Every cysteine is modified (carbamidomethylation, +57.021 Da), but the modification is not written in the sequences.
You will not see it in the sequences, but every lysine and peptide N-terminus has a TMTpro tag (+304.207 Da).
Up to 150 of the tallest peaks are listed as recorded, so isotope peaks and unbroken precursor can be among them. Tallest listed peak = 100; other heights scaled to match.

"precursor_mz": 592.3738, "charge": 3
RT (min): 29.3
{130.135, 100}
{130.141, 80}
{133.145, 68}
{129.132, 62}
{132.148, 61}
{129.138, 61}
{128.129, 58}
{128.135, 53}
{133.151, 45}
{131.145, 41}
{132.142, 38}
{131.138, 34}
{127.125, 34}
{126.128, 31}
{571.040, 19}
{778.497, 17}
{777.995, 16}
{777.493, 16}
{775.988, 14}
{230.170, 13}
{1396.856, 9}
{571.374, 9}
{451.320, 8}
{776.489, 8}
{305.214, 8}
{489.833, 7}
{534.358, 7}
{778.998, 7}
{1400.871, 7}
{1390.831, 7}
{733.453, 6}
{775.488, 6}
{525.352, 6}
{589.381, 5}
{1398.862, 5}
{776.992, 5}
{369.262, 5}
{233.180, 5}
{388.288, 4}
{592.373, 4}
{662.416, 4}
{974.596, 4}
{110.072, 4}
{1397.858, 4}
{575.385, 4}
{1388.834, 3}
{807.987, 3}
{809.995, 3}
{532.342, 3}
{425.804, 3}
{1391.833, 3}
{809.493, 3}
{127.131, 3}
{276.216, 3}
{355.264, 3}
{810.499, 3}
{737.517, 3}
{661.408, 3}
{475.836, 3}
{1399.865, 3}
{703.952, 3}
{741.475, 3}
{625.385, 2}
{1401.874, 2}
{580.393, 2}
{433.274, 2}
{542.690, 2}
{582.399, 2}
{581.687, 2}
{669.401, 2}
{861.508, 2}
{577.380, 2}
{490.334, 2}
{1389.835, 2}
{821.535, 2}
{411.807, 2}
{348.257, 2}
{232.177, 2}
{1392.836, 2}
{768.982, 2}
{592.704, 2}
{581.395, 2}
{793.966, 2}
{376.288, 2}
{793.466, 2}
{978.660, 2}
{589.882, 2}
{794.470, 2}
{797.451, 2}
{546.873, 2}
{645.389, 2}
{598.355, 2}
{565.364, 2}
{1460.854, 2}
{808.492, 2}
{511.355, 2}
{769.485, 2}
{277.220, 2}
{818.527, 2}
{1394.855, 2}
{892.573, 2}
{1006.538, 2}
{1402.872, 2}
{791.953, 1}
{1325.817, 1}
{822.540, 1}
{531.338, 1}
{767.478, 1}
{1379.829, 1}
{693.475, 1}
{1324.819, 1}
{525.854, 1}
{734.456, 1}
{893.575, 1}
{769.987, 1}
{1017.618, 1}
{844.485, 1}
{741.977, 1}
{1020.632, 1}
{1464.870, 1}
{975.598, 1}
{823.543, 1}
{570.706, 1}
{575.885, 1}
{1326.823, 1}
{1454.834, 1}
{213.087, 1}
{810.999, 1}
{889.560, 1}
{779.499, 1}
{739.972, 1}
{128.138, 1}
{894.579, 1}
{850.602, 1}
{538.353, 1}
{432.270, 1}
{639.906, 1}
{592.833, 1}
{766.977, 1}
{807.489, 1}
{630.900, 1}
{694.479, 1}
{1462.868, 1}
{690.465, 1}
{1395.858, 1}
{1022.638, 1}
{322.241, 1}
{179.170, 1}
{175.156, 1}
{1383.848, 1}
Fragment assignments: 126.13 reporter; 127.13 reporter; 127.13 reporter; 128.13 reporter; 128.14 reporter; 128.14 reporter; 129.13 reporter; 129.14 reporter; 130.14 reporter; 130.14 reporter; 131.14 reporter; 131.15 reporter; 132.14 reporter; 132.15 reporter; 133.15 reporter; 133.15 reporter; 305.21 whole tag; 369.26 b1++; 425.80 b2++; 451.32 y1; 489.83 b3++; 490.33 b3++ isotope; 525.35 b4++; 525.85 b4++ isotope; 534.36 y2-CH4SO; 571.04 prec-CH4SO+++; 571.37 prec-CH4SO+++ isotope; 589.38 b5++; 589.88 b5++ isotope; 592.37 prec+++; 592.70 prec+++ isotope; 598.36 y2; 662.42 y3-CH4SO; 733.45 y4-CH4SO; 734.46 y4-CH4SO isotope; 737.52 b1; 797.45 y4; 850.60 b2; 861.51 y5-CH4SO; 974.60 y6-CH4SO; 975.60 y6-CH4SO isotope; 978.66 b3
Interpretation: KLQAQM(ox)K, probability 0.90
Chemical formula: C60[13C]21H142N14[15N]6O20S; Calculated monoisotopic mass: 1774.0957 Da; Intensity explained: 74%; Backbone bonds with an ion: 6 of 6; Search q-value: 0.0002; Order not fixed by the main ion series: none

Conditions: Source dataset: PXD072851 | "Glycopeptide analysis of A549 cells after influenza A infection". The sample: organism: Homo sapiens; influenza A virus; strain: A549; material: cells; fraction: F14. The protease here was trypsin. Peptides were fragmented with HCD.